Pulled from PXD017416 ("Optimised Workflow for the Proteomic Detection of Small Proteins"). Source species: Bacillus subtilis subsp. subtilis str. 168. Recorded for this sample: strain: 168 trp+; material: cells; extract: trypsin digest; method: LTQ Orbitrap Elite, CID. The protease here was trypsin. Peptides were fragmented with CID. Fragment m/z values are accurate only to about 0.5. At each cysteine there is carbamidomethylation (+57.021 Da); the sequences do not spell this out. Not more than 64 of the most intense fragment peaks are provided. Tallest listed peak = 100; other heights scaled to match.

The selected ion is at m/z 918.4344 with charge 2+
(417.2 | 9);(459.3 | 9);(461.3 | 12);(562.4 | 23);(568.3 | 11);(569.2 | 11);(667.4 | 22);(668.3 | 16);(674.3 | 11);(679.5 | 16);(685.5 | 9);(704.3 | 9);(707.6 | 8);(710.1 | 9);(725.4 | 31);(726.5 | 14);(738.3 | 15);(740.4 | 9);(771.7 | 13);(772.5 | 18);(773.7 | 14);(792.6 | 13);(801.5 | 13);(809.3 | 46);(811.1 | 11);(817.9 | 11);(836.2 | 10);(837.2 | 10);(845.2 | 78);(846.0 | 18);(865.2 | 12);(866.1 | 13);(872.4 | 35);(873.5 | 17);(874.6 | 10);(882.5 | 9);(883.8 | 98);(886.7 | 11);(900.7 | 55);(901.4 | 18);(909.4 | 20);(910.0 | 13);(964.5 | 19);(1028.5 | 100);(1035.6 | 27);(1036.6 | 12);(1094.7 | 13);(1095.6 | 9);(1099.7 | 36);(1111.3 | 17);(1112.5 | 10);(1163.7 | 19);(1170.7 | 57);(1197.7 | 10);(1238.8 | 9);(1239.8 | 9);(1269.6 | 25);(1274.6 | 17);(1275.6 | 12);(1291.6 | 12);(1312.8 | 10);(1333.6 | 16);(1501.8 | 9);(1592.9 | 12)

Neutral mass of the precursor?
Using (m/z − 1.00728) × 2, the mass is 1834.854 Da.

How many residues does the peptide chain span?
Residues: 16.

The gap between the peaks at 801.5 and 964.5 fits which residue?
The step is 163.0; tyrosine (Y) has residue mass 163.1 and matches it.

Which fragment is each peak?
[(845.2, "y15++"), (872.4, "y8"), (725.4, "y7"), (1035.6, "y9"), (562.4, "y6"), (909.4, "p-H2O++"), (964.5, "b8"), (1163.7, "y10"), (1274.6, "b10"), (873.5, "y8 iso1"), (726.5, "y7 iso1"), (801.5, "b7"), (461.3, "y5"), (1275.6, "b10 iso1"), (1036.6, "y9 iso1"), (1291.6, "y11"), (1501.8, "b13-H2O"), (417.2, "b4")]

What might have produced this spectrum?
FPGDQQQYFYTGSIGK, probability 99%

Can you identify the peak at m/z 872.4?
m/z 872.4, ion y8, the last 8 residues (FYTGSIGK), charge 1+.

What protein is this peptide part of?
Uncharacterized protein YqjN (yqjN, P54551), residues 206 to 221.

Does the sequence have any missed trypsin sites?
Missed sites: 0.

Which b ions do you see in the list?
b4, b7, b8 and b10.